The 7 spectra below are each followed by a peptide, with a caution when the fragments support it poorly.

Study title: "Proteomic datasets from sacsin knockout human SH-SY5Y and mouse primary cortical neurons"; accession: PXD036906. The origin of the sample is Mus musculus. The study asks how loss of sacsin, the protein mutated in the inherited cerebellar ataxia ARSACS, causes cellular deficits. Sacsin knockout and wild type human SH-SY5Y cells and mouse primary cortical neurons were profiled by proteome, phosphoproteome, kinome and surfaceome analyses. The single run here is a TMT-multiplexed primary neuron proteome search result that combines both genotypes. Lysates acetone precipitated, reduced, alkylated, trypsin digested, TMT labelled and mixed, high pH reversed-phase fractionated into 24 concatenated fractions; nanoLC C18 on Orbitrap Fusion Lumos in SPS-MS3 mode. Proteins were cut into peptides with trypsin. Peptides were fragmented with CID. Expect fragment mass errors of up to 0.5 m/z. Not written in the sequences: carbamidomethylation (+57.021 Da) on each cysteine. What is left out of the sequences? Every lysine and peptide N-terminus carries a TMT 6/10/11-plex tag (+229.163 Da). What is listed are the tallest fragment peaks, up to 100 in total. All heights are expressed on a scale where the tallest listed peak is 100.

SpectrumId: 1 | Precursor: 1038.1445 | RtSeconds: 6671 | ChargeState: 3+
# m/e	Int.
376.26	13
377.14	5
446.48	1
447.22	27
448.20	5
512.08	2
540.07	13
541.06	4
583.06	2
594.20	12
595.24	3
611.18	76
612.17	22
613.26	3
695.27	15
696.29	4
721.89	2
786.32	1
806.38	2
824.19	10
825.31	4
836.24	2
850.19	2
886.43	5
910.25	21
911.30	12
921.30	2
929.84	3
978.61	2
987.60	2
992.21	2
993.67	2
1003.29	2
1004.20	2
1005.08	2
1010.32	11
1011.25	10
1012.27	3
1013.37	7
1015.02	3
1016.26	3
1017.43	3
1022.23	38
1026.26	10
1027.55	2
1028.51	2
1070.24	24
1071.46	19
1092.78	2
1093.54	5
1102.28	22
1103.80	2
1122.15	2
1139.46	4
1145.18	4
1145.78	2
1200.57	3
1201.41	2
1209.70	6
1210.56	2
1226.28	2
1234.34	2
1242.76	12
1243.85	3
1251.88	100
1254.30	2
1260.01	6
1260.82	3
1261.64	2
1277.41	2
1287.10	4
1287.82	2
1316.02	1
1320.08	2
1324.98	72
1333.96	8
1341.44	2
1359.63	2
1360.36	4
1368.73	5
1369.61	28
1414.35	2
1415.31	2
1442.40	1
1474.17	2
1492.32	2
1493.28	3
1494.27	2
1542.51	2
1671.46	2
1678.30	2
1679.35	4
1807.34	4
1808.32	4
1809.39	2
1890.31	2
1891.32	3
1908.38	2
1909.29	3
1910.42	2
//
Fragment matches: {"376.26": "y1", "447.22": "y2", "448.20": "y2 13C", "540.07": "b2", "541.06": "b2 13C", "594.20": "y3", "595.24": "y3 13C", "611.18": "b3", "612.17": "b3 13C", "695.27": "y4", "696.29": "y4 13C", "721.89": "y10^2", "824.19": "y5", "825.31": "y5 13C", "886.43": "b12^2", "910.25": "b5", "911.30": "b5 13C", "929.84": "y13^2", "1010.32": "y6", "1022.23": "y15^2", "1070.24": "b6", "1102.28": "y16^2", "1139.46": "y7", "1242.76": "y18-18^2 or y18-17^2", "1251.88": "y18^2", "1254.30": "b8", "1260.01": "b18^2", "1287.10": "y19^2", "1324.98": "b19-18^2 or b19-17^2", "1333.96": "b19^2", "1341.44": "y9", "1414.35": "b9", "1415.31": "b9 13C", "1542.51": "b10"}
Match: FYAPW(+15.99)CPSCQQTDSEWETFAK
Posterior probability: 60%
Close rivals: FYAP(+15.99)WCPSCQQTDSEWETFAK - 15%; something unlisted - 25%
The peaks do not settle the modification site.

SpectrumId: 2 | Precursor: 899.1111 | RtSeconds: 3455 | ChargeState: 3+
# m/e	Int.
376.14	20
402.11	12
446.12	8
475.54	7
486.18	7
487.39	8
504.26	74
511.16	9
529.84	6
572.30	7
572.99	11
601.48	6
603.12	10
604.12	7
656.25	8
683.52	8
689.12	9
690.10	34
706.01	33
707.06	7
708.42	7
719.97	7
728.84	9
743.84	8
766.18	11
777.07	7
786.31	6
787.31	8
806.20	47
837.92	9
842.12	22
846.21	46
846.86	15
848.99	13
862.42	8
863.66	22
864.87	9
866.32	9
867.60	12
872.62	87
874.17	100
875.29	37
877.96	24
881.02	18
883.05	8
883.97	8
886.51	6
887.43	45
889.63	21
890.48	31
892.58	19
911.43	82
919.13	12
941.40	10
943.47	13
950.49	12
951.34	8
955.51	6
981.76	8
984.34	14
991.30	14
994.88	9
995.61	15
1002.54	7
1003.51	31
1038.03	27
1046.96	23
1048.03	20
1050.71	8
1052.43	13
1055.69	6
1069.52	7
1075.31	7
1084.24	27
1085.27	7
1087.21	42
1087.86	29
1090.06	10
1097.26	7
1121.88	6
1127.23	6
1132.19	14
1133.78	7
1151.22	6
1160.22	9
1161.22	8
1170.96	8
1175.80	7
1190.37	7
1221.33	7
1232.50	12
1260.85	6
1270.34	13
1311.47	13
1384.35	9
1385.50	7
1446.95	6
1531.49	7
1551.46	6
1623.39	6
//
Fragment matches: {"376.14": "y1", "504.26": "y2", "603.12": "y3", "656.25": "y9^2", "689.12": "b4-17", "690.10": "y4", "706.01": "b4", "707.06": "b4 13C", "766.18": "b13^2", "806.20": "y13^2", "846.21": "b14^2", "874.17": "b6", "911.43": "y15^2", "995.61": "y17^2", "1003.51": "b17^2", "1038.03": "b18-18^2", "1046.96": "b18^2", "1052.43": "y18^2", "1084.24": "b8", "1085.27": "b8 13C", "1087.21": "b19-18^2", "1160.22": "b20^2", "1311.47": "y9", "1384.35": "b12", "1385.50": "b12 13C", "1531.49": "b13"}
Match: TCTNPAPLN(+0.98)GGAFCEGQSVQK
Posterior probability: 90%
Close rivals: n/a

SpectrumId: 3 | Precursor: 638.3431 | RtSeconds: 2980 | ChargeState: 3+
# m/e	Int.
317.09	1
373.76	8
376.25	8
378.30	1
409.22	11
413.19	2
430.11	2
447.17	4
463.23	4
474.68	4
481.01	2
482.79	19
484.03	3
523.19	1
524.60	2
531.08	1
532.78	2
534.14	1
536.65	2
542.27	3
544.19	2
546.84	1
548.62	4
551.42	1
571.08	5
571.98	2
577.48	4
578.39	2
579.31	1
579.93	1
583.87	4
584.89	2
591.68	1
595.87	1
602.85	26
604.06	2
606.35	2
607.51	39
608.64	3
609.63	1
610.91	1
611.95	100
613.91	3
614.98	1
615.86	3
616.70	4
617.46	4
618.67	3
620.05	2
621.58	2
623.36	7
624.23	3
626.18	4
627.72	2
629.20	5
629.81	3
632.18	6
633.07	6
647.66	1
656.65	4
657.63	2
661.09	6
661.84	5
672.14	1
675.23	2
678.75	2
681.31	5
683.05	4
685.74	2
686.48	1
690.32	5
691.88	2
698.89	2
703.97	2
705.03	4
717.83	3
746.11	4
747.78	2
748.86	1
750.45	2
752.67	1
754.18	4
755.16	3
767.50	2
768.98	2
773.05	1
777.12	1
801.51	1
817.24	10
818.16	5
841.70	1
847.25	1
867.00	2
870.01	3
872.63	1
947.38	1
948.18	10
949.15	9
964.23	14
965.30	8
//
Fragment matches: {"409.22": "b6^2", "482.79": "y9^2", "611.95": "y5", "683.05": "y6", "746.11": "b5", "754.18": "y7", "817.24": "b6", "818.16": "b6 13C", "948.18": "b7", "964.23": "y9", "965.30": "y9 13C"}
Match: SCGVIAMPLAAQATHR isolated at M+1
Posterior probability: 99%
Close rivals: n/a

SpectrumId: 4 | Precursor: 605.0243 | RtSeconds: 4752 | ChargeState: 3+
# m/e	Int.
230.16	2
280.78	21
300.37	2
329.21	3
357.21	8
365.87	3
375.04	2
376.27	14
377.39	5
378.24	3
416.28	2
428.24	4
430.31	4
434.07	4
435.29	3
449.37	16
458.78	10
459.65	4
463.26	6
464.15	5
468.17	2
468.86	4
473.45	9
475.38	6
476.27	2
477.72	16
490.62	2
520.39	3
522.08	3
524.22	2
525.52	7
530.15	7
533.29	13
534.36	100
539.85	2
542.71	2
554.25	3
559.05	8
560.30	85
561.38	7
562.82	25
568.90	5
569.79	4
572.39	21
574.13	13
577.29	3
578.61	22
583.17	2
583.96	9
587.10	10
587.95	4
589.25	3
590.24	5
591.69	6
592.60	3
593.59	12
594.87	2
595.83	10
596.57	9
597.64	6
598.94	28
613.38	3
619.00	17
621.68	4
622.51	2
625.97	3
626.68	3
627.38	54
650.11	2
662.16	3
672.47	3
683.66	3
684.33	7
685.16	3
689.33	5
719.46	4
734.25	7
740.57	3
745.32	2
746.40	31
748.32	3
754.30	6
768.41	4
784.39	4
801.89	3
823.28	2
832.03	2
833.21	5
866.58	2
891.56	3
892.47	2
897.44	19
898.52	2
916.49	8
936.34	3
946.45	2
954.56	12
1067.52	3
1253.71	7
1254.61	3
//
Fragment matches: {"280.78": "y3^2", "329.21": "b1", "376.27": "y1", "428.24": "b2", "449.37": "b7^2", "458.78": "y7^2", "463.26": "y2", "477.72": "b8^2", "534.36": "b9^2", "560.30": "y3", "561.38": "y3 13C", "562.82": "b10^2", "572.39": "y9^2", "598.94": "parent-18^3", "627.38": "b11^2", "689.33": "y4", "746.40": "y5", "784.39": "b6", "897.44": "b7", "916.49": "y7", "954.56": "b8", "1253.71": "b11", "1254.61": "b11 13C"}
Match: VVAGNNIGIGEPSK
Posterior probability: 99%
Close rivals: n/a

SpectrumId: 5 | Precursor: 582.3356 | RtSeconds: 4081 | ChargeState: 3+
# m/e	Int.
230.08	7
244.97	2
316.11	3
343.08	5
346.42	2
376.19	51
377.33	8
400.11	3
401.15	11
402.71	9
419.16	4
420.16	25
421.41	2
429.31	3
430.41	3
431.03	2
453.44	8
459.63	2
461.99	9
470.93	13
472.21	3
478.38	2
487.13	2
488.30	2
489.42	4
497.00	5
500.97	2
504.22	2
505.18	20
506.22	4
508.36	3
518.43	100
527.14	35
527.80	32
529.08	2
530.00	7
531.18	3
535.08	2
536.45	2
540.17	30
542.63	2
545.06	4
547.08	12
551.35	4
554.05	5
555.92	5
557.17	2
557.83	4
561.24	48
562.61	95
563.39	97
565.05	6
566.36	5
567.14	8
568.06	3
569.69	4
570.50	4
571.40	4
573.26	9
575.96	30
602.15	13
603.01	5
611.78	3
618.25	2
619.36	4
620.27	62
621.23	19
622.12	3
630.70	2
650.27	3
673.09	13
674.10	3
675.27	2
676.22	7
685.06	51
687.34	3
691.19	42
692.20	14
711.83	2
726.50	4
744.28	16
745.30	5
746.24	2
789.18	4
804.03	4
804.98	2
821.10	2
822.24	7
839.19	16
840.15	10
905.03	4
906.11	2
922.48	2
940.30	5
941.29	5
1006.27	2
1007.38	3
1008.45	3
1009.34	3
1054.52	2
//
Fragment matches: {"376.19": "y1", "377.33": "y1 13C", "402.71": "y5^2", "420.16": "b6^2", "453.44": "y6^2", "470.93": "b7^2", "505.18": "y2", "506.22": "y2 13C", "518.43": "b8-18^2", "527.14": "b8^2", "562.61": "b9^2", "566.36": "y8^2", "575.96": "parent-18^3", "602.15": "y3-18", "603.01": "y3-18 13C", "620.27": "y3", "621.23": "y3 13C", "685.06": "b11^2", "691.19": "y4", "692.20": "y4 13C"}
Match: DNGPLITLADEK isolated at M+1
Posterior probability: 99%
Close rivals: n/a

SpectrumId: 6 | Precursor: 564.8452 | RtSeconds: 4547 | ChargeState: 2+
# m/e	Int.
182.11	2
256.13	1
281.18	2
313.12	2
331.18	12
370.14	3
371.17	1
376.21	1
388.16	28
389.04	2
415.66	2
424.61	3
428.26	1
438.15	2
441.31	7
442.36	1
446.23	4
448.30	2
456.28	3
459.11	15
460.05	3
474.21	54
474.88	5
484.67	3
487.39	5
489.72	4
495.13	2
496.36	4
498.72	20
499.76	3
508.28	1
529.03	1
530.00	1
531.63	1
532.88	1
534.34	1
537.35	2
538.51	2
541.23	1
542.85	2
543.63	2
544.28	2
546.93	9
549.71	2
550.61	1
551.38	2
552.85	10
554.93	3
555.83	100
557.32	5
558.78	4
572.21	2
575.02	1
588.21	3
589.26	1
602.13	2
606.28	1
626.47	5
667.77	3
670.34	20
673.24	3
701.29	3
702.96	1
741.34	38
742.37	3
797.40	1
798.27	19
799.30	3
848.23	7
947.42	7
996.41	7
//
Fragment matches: {"313.12": "y3-18", "331.18": "y3", "370.14": "y4-18", "388.16": "y4", "389.04": "y4 13C", "456.28": "b2", "459.11": "y5", "460.05": "y5 13C", "555.83": "parent-18^2", "557.32": "b3", "572.21": "y6", "670.34": "b4", "673.24": "y7", "741.34": "b5", "742.37": "b5 13C", "798.27": "b6", "799.30": "b6 13C", "996.41": "b8"}
Match: IITLAGPTN
Posterior probability: 99%
Close rivals: n/a

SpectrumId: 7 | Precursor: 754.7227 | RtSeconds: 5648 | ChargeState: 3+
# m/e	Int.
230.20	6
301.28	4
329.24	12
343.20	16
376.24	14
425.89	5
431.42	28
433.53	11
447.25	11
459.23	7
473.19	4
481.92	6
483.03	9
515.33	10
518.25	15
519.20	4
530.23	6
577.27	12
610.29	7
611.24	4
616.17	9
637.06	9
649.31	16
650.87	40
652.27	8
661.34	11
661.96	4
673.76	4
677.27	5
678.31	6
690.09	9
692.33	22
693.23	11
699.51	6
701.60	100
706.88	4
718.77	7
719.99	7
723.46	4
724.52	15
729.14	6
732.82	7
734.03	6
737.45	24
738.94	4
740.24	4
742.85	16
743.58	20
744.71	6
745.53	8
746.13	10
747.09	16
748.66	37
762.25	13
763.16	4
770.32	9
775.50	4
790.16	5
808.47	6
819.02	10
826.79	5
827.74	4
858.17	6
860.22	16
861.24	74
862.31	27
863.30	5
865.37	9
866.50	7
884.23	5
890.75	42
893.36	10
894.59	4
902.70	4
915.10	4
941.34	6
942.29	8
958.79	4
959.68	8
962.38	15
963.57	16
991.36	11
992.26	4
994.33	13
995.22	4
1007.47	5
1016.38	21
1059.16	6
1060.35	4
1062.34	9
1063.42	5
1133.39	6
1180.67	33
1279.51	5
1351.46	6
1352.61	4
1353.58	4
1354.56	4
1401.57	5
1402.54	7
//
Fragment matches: {"343.20": "b1", "431.42": "y8^2", "459.23": "y4", "481.92": "y9^2", "530.23": "y5", "577.27": "b9^2", "610.29": "b4", "611.24": "b4 13C", "650.87": "b10^2", "652.27": "y12-18^2", "661.34": "y12^2", "677.27": "y6", "690.09": "y13^2", "692.33": "b11-18^2", "701.60": "b11^2", "724.52": "b5", "748.66": "parent-18^3", "770.32": "y14^2", "826.79": "y15^2", "861.24": "y8", "862.31": "y8 13C", "893.36": "b15-18^2", "941.34": "b7", "959.68": "b16^2", "962.38": "y9", "1016.38": "b17^2", "1401.57": "b11"}
Match: LPGINCGPDFTPSFANLGR
Posterior probability: 99%
Close rivals: n/a